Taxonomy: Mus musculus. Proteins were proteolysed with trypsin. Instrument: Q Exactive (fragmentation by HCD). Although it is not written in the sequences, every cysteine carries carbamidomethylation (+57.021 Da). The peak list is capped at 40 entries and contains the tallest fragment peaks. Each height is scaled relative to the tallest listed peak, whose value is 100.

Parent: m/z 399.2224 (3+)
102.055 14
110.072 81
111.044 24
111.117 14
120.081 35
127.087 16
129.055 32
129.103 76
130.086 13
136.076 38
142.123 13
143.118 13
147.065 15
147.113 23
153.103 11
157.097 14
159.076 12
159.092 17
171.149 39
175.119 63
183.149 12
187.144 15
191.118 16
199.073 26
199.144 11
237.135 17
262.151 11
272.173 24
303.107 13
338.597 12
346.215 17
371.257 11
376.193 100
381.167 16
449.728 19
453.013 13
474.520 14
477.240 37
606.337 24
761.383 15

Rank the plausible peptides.
VVVHGNLTGGSR (confident, 99%)

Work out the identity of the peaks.
Imm-H: 110.072
internal TG: 159.076
a2: 171.149
y1: 175.119
b2: 199.144
internal VH: 237.135
y2: 262.151
y4: 376.193
y9(2+): 449.728
y5: 477.240
b6: 606.337
y8: 761.383

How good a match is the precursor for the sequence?
Computed m/z 399.2229, giving -1.3 ppm error.

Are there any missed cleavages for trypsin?
Count: 0.

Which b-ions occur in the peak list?
b2 and b6.